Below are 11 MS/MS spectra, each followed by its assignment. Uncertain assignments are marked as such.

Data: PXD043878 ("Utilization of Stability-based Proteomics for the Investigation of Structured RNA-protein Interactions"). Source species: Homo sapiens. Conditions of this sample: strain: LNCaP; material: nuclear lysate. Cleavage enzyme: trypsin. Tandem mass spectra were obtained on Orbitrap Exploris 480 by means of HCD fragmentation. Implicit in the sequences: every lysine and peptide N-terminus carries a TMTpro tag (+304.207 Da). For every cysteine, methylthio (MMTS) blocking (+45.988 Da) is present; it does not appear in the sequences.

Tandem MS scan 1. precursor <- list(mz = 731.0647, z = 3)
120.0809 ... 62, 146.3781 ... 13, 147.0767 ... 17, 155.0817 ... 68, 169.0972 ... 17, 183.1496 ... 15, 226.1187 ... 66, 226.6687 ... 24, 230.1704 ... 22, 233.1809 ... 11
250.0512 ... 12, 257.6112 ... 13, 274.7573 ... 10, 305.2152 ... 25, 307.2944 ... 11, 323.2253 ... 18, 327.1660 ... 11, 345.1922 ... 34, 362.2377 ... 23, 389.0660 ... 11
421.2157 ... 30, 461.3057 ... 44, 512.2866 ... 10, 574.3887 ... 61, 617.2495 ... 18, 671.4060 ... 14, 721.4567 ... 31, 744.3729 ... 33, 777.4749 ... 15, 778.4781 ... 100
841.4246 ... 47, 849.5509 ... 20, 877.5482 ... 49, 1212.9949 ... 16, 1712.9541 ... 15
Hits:
  GVLFGVPGAFTPGCSK, very strong, 99%
Theoretical neutral mass: 2190.1826 Da
Annotation: 744.37 (y4+), 841.42 (y5+), 421.22 (y5++), 362.24 (b1+), 461.31 (b2+), 574.39 (b3+), 721.46 (b4+), 778.48 (b5+), 877.55 (b6+), 849.55 (a6+), 155.08 (int(PG)), 226.12 (int(PGA)), 120.08 (imm(F)), 305.22 (tag ion)

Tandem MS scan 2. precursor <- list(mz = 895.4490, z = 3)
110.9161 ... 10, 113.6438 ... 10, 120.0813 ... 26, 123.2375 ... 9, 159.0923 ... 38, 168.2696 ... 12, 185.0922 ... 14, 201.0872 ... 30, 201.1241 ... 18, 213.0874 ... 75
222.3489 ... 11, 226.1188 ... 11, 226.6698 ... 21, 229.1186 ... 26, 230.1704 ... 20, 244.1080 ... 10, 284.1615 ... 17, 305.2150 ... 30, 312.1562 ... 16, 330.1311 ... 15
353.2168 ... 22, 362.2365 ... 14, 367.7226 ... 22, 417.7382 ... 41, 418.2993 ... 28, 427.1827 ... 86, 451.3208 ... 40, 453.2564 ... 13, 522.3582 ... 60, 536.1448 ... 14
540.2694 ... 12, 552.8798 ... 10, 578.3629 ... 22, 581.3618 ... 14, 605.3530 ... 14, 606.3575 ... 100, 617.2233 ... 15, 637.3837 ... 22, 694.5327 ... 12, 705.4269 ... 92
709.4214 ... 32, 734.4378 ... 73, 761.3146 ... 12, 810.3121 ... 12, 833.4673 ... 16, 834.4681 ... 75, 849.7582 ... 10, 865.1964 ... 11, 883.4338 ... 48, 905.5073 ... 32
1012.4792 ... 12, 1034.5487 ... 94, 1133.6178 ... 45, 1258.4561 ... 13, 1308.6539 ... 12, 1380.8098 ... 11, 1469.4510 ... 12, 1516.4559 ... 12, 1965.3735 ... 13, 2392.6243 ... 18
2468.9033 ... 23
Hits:
  GPFVEAEVPDVDLECPDAK, very strong, 99%
Theoretical neutral mass: 2683.3370 Da
Annotation: 451.32 (y1+), 522.36 (y2+), 637.38 (y3+), 734.44 (y4+), 367.72 (y4++), 883.43 (y5+), 1012.48 (y6+), 362.24 (b1+), 606.36 (b3+), 705.43 (b4+), 834.47 (b5+), 905.51 (b6+), 1034.55 (b7+), 1133.62 (b8+), 578.36 (a3+), 185.09 (int(PD-CO)), 201.09 (int(EA)), 201.12 (int(VE-CO)), 213.09 (int(PD)), 229.12 (int(VE)), 312.16 (int(VPD)), 330.13 (int(EAE)), 427.18 (int(PDVD)), 540.27 (int(PDVDL)), 120.08 (imm(F)), 305.22 (tag ion)

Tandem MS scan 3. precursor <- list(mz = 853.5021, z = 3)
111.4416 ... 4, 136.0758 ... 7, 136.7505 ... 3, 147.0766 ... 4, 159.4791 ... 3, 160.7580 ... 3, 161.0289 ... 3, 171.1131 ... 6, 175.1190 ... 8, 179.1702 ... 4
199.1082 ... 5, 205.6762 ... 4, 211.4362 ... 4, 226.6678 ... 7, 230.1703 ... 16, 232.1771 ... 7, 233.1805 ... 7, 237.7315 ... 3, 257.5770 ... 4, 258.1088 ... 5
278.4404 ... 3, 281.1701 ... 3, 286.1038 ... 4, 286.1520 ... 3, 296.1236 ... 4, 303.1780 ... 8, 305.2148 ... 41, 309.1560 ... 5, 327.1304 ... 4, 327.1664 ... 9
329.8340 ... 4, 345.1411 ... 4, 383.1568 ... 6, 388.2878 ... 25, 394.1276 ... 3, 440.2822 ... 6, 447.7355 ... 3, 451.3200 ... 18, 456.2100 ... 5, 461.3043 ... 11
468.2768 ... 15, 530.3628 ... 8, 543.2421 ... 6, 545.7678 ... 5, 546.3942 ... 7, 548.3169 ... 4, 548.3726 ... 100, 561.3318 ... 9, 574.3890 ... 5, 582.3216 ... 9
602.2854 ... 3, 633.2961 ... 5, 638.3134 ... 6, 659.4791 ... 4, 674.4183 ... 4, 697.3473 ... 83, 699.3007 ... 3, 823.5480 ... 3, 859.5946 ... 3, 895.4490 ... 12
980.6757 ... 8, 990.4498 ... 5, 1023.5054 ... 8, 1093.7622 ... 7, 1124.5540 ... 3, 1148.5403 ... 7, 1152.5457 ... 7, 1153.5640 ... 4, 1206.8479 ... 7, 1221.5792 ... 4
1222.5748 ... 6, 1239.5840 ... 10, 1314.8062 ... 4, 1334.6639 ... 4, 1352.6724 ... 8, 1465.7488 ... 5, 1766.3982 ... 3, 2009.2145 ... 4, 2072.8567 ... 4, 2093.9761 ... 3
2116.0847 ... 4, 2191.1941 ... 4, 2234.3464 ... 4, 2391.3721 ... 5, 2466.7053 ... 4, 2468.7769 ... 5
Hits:
  AASAVGICSELILKPK, strong, 90%
Theoretical neutral mass: 2557.5157 Da
Annotation: 451.32 (y1+), 548.37 (y2+), 980.68 (y3+), 1093.76 (y4+), 1206.85 (y5+), 1239.58 (b10+), 1352.67 (b11+), 1465.75 (b12+), 530.36 (y2-H2O+), 1221.58 (b10-H2O+), 1334.66 (b11-H2O+), 659.48 (int(ILK)), 305.21 (tag ion), 1222.57 (b10-H2O+ 13C)

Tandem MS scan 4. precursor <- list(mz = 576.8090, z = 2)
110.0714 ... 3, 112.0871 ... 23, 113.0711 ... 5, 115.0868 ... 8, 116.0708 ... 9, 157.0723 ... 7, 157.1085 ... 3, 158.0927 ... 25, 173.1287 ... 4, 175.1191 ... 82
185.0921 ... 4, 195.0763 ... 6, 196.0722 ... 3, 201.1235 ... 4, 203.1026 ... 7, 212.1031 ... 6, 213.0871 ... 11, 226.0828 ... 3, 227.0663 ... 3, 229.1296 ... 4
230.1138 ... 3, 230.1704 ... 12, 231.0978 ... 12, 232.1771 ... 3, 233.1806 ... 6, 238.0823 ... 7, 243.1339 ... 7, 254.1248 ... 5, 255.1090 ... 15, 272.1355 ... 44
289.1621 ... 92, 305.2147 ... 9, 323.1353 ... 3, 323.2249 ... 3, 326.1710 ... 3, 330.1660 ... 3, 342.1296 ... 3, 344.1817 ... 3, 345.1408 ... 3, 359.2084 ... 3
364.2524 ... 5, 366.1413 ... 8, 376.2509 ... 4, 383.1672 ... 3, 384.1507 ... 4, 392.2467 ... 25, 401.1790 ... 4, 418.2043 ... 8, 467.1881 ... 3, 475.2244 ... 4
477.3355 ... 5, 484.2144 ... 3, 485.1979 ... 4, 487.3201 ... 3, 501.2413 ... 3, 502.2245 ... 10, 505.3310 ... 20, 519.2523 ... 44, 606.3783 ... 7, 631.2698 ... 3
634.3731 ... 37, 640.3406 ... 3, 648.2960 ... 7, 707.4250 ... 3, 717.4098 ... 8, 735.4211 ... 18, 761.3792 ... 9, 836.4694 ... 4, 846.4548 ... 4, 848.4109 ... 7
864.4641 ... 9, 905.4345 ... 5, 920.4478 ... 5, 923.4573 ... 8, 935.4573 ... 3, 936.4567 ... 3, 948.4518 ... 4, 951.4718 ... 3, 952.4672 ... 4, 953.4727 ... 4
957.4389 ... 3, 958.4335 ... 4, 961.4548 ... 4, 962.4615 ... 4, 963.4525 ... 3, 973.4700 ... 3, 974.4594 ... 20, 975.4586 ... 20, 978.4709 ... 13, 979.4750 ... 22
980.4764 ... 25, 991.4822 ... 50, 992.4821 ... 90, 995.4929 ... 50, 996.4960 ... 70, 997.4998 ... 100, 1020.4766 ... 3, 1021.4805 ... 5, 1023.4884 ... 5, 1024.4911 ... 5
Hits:
  SLETENR, very strong, 99%
Theoretical neutral mass: 1151.6107 Da
Annotation: 175.12 (y1+), 289.16 (y2+), 418.20 (y3+), 519.25 (y4+), 648.30 (y5+), 761.38 (y6+), 392.25 (b1+), 505.33 (b2+), 634.37 (b3+), 735.42 (b4+), 864.46 (b5+), 157.11 (y1-H2O+), 158.09 (y1-NH3+), 272.14 (y2-NH3+), 401.18 (y3-NH3+), 501.24 (y4-H2O+), 502.22 (y4-NH3+), 631.27 (y5-NH3+), 487.32 (b2-H2O+), 717.41 (b4-H2O+), 846.45 (b5-H2O+), 364.25 (a1+), 477.34 (a2+), 606.38 (a3+), 707.43 (a4+), 836.47 (a5+), 326.17 (int(LET-H2O)), 344.18 (int(LET)), 345.14 (int(TEN)), 112.09 (imm(R-NH3)), 305.21 (tag ion)

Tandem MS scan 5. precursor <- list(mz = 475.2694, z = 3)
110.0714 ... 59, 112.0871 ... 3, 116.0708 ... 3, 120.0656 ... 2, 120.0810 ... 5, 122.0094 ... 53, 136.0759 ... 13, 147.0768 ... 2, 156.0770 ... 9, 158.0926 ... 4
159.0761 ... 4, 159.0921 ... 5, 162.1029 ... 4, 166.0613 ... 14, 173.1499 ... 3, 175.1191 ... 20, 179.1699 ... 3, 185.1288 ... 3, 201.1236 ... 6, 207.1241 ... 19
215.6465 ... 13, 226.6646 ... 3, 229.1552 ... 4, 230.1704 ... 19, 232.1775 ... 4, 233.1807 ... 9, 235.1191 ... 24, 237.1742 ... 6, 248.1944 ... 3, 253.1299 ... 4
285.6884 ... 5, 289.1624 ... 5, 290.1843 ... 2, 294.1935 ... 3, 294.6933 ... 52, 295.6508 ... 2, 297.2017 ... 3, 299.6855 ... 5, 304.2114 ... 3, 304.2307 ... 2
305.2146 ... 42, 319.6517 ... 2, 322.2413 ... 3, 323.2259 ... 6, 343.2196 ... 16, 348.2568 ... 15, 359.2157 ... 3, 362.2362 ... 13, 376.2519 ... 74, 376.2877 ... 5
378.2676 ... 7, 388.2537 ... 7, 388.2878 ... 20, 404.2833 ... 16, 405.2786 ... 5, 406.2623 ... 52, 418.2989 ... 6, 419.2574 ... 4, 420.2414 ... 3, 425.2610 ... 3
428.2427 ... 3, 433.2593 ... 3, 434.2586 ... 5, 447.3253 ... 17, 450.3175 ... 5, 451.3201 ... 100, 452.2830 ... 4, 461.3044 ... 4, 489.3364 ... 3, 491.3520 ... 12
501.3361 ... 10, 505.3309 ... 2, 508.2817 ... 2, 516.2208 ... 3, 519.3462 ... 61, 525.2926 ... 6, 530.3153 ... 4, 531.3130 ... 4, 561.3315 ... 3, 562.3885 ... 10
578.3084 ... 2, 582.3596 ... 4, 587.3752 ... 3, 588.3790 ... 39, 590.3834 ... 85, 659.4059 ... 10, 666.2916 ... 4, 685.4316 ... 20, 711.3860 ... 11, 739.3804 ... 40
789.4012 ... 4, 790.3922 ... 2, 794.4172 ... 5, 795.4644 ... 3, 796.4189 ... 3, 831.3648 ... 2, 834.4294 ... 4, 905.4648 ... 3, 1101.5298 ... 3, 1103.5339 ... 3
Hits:
  TIACPHK, very strong, 99%
Theoretical neutral mass: 1422.7973 Da
Annotation: 451.32 (y1+), 588.38 (y2+), 294.69 (y2++), 685.43 (y3+), 343.22 (y3++), 834.43 (y4+), 905.46 (y5+), 406.26 (b1+), 519.35 (b2+), 590.38 (b3+), 739.38 (b4+), 501.34 (b2-H2O+), 378.27 (a1+), 491.35 (a2+), 562.39 (a3+), 711.39 (a4+), 185.13 (int(IA)), 207.12 (int(PH-CO)), 235.12 (int(PH)), 110.07 (imm(H)), 305.21 (tag ion)

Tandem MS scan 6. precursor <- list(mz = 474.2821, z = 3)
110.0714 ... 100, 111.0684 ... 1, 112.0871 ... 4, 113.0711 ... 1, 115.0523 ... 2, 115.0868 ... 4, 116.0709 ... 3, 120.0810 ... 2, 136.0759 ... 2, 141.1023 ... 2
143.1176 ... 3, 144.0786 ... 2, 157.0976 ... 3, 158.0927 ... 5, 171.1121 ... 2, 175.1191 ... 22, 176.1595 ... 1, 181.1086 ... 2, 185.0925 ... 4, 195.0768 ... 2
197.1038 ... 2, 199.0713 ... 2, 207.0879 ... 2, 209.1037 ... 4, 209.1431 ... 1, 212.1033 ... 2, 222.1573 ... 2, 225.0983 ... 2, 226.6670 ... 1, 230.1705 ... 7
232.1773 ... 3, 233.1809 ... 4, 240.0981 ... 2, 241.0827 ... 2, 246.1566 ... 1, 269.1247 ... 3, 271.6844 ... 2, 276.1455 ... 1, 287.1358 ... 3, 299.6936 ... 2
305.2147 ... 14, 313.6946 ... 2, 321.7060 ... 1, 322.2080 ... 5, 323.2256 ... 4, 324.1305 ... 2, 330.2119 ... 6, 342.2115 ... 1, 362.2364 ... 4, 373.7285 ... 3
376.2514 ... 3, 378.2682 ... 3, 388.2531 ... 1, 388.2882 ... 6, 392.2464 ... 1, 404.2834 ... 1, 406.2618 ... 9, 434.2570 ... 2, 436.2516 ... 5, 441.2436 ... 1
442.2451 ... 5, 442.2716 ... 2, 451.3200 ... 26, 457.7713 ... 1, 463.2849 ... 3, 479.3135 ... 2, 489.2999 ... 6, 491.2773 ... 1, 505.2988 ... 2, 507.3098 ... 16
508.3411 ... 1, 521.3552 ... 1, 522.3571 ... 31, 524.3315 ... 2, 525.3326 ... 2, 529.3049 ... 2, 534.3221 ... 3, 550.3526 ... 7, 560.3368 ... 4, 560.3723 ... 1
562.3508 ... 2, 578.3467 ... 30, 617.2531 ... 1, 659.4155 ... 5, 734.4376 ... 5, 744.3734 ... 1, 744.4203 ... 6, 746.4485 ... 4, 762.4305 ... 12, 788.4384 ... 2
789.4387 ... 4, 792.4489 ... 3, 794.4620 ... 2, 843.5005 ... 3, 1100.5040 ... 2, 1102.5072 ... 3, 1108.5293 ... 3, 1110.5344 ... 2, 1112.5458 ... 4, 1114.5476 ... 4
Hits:
  TTAPSHAK, very strong, 99%
Theoretical neutral mass: 1419.8331 Da
Annotation: 451.32 (y1+), 522.36 (y2+), 659.42 (y3+), 330.21 (y3++), 746.45 (y4+), 373.73 (y4++), 843.50 (y5+), 457.77 (y6++), 406.26 (b1+), 507.31 (b2+), 578.35 (b3+), 762.43 (b5+), 489.30 (b2-H2O+), 560.34 (b3-H2O+), 744.42 (b5-H2O+), 441.24 (b6-H2O++), 378.27 (a1+), 479.31 (a2+), 550.35 (a3+), 734.44 (a5+), 157.10 (int(PS-CO)), 181.11 (int(HA-CO)), 185.09 (int(PS)), 197.10 (int(SH-CO)), 207.09 (int(SH-H2O)), 209.10 (int(HA)), 225.10 (int(SH)), 110.07 (imm(H)), 305.21 (tag ion)

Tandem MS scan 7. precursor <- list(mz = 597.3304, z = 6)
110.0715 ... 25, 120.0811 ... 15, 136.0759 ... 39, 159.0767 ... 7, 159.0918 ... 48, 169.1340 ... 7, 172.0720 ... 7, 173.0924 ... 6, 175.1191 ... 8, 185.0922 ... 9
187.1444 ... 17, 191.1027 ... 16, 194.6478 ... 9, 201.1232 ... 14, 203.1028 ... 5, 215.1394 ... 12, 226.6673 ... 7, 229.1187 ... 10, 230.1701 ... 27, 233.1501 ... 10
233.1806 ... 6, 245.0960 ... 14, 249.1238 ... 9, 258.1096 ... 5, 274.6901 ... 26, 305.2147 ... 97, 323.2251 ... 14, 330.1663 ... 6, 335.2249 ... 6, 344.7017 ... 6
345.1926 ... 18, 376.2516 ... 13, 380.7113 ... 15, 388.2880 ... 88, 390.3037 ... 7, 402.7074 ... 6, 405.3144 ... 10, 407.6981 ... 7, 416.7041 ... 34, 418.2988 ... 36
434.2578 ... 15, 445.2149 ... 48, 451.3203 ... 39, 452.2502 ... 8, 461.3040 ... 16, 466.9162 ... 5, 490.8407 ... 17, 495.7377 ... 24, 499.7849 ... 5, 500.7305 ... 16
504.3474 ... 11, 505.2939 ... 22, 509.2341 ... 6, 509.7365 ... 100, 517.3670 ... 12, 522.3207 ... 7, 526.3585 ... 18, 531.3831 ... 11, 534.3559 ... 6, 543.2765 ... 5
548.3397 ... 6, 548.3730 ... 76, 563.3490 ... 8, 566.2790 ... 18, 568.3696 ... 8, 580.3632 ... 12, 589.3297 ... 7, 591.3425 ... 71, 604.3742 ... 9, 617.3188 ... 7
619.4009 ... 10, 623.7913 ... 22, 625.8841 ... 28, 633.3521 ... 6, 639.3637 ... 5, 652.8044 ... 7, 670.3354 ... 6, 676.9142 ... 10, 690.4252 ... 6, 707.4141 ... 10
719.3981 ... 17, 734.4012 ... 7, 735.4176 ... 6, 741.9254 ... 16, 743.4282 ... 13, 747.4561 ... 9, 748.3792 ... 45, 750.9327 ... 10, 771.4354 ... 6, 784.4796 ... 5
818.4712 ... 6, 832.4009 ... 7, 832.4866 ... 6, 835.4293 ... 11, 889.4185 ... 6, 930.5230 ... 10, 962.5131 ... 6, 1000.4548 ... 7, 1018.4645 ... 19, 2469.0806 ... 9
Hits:
  EAM[Oxidation]EDGEIDGNKVTLDWAKPK, strong, 90%
Theoretical neutral mass: 3577.9444 Da
Annotation: 451.32 (y1+), 548.37 (y2+), 274.69 (y2++), 490.84 (y3++), 526.36 (y4++), 619.40 (y5++), 676.91 (y6++), 434.26 (b1+), 505.29 (b2+), 832.40 (b5-CH4SO+), 889.42 (b6-CH4SO+), 1018.46 (b7-CH4SO+), 159.09 (imm(W)), 305.21 (tag ion)

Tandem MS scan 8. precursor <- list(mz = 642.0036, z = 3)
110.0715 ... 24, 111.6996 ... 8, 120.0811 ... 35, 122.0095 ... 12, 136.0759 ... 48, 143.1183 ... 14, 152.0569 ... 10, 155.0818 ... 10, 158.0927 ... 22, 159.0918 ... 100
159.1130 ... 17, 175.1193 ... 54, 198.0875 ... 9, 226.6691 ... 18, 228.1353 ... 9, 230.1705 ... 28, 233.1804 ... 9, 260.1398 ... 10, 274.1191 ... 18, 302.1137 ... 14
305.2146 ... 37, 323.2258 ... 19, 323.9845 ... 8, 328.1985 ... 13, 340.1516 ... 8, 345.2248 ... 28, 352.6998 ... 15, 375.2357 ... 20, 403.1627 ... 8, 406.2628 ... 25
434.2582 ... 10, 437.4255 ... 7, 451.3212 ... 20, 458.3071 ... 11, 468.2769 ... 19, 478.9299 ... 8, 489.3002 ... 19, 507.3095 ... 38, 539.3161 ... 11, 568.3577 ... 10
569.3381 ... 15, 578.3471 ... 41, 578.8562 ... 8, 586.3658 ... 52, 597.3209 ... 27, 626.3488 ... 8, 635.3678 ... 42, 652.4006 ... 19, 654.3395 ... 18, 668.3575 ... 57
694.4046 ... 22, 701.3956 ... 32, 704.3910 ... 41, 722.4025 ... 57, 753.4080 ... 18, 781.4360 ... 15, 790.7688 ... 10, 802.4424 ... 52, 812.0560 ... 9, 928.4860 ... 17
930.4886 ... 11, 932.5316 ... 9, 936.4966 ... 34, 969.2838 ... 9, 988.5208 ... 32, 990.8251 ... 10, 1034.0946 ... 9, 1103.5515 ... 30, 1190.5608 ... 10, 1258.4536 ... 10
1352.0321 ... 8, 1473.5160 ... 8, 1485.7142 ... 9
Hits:
  TTAGSVDWTDQLGLR, very strong, 99%
Theoretical neutral mass: 1923.0022 Da
Annotation: 175.12 (y1+), 345.22 (y3+), 458.31 (y4+), 586.37 (y5+), 701.40 (y6+), 802.44 (y7+), 988.52 (y8+), 1103.55 (y9+), 406.26 (b1+), 507.31 (b2+), 578.35 (b3+), 635.37 (b4+), 722.40 (b5+), 936.50 (b7+), 158.09 (y1-NH3+), 328.20 (y3-NH3+), 569.34 (y5-NH3+), 489.30 (b2-H2O+), 704.39 (b5-H2O+), 694.40 (a5+), 274.12 (int(DW-CO)), 302.11 (int(DW)), 403.16 (int(DWT)), 159.09 (imm(W)), 305.21 (tag ion)

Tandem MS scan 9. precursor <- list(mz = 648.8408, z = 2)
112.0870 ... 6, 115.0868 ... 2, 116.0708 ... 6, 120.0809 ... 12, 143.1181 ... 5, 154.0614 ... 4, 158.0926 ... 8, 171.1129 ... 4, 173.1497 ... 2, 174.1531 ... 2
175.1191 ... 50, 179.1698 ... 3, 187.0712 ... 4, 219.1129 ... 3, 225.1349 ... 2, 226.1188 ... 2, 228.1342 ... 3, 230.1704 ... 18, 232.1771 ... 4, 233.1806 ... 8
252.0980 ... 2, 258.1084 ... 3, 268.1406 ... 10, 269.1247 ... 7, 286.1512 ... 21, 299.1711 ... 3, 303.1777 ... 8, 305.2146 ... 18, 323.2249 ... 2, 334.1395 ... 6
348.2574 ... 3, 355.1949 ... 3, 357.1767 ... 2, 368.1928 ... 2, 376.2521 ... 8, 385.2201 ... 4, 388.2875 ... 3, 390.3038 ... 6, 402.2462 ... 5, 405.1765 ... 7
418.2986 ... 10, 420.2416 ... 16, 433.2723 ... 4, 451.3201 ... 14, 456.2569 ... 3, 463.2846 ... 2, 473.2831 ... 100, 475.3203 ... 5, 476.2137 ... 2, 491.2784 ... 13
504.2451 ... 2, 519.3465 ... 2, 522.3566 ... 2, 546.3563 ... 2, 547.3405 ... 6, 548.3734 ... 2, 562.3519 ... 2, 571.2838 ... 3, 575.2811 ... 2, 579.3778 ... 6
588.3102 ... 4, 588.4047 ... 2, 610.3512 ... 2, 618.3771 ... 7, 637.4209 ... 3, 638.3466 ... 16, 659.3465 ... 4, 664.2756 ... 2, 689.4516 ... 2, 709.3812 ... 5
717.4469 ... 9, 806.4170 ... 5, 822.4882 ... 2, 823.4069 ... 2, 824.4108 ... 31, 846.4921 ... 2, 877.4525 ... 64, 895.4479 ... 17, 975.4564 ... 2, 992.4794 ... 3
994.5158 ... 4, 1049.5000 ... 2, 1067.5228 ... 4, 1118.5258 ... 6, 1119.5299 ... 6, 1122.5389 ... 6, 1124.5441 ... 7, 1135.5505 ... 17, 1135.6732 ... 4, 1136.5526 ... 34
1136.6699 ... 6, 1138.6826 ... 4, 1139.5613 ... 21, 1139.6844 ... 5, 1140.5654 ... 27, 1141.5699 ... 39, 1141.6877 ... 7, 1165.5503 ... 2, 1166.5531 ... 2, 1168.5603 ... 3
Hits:
  DAFADAVQR, very strong, 99%
Theoretical neutral mass: 1295.6795 Da
Annotation: 175.12 (y1+), 303.18 (y2+), 402.25 (y3+), 473.28 (y4+), 588.31 (y5+), 659.35 (y6+), 806.42 (y7+), 877.45 (y8+), 420.24 (b1+), 491.28 (b2+), 638.35 (b3+), 709.38 (b4+), 824.41 (b5+), 895.45 (b6+), 994.52 (b7+), 158.09 (y1-NH3+), 286.15 (y2-NH3+), 385.22 (y3-NH3+), 456.26 (y4-NH3+), 571.28 (y5-NH3+), 463.28 (a2+), 610.35 (a3+), 143.12 (int(AV-CO)), 171.11 (int(AV)), 187.07 (int(AD)), 219.11 (int(AF)), 228.13 (int(VQ)), 258.11 (int(ADA)), 299.17 (int(AVQ)), 334.14 (int(FAD)), 357.18 (int(ADAV)), 405.18 (int(AFAD)), 112.09 (imm(R-NH3)), 120.08 (imm(F)), 305.21 (tag ion)

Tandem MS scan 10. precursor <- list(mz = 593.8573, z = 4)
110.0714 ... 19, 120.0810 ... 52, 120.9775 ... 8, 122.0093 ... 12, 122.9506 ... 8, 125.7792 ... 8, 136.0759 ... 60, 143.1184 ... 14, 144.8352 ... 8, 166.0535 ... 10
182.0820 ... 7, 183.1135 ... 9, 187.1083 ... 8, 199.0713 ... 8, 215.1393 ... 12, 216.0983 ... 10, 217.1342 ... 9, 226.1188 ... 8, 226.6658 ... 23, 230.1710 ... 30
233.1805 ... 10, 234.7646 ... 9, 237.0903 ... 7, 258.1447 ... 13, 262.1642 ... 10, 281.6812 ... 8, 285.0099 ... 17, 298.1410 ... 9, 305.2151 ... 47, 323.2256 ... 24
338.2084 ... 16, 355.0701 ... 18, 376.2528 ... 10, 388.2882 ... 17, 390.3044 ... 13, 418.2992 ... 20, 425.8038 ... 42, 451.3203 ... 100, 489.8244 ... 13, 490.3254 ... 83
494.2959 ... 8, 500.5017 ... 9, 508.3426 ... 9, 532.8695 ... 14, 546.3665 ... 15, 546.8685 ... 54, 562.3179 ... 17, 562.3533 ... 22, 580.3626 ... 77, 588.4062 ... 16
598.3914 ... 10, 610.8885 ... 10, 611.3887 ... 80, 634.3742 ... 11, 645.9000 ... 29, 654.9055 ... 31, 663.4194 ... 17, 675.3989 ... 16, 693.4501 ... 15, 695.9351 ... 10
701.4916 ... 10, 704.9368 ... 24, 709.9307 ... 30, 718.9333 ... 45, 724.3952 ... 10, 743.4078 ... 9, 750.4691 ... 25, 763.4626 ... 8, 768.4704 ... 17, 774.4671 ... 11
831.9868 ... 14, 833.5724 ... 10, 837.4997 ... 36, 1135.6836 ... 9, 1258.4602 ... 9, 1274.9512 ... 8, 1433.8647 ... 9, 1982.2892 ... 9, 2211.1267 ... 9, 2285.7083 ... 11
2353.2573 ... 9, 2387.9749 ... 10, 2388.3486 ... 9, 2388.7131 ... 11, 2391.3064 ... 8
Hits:
  LKELESQVSGLEK, very strong, 99%
Theoretical neutral mass: 2371.4144 Da
Annotation: 451.32 (y1+), 580.36 (y2+), 693.45 (y3+), 750.47 (y4+), 837.50 (y5+), 418.30 (b1+), 425.80 (b2++), 490.33 (b3++), 546.87 (b4++), 611.39 (b5++), 654.91 (b6++), 718.93 (b7++), 768.47 (b8++), 562.35 (y2-H2O+), 281.68 (y2-H2O++), 833.57 (b2-NH3+), 645.90 (b6-H2O++), 709.93 (b7-H2O++), 831.99 (b10-NH3++), 390.30 (a1+), 187.11 (int(VS)), 216.10 (int(SQ)), 258.14 (int(SGL)), 305.22 (tag ion)

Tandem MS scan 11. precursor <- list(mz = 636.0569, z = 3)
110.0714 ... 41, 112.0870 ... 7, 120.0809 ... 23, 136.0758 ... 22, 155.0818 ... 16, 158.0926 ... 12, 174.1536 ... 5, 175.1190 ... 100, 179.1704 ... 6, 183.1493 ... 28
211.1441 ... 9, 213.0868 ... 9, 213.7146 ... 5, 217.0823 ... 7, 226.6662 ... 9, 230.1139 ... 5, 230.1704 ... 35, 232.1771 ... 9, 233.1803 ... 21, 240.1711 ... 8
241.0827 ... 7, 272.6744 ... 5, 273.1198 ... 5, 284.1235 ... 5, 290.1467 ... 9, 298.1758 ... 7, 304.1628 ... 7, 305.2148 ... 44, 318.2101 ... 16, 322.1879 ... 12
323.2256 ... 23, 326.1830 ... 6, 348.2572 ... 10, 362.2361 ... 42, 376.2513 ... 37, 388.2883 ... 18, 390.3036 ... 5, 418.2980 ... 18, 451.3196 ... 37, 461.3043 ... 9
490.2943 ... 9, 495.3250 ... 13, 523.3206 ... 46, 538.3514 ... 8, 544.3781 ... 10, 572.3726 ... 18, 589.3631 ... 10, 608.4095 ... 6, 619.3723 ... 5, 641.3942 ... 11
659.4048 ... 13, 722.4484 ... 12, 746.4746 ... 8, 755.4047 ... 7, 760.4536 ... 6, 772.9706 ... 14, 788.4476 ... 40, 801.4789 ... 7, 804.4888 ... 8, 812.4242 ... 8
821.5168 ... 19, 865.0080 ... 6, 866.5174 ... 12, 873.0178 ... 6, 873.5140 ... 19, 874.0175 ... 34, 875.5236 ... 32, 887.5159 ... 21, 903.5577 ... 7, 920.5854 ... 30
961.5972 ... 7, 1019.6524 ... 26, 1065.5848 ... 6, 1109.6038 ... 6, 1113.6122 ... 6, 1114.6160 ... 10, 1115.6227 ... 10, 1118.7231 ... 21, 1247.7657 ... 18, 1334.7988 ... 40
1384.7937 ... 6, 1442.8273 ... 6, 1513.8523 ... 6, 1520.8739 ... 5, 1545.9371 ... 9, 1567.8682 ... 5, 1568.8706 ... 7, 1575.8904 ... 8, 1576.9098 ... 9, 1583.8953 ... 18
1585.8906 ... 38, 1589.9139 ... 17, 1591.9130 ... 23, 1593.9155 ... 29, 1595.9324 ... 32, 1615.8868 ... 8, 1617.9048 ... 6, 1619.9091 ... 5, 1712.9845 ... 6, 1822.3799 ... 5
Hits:
  GPLSVVEAIEKR, weak, 50%
  GPLSVEVAIEKR, very weak, 35%
Annotation for the first candidate: 175.12 (y1+), 920.59 (y5+), 1247.77 (y8+), 1334.80 (y9+), 772.97 (y11++), 362.24 (b1+), 572.37 (b3+), 659.40 (b4+), 158.09 (y1-NH3+), 903.56 (y5-NH3+), 641.39 (b4-H2O+), 544.38 (a3+), 298.18 (int(PLS)), 746.47 (int(AIEK)), 112.09 (imm(R-NH3)), 305.21 (tag ion)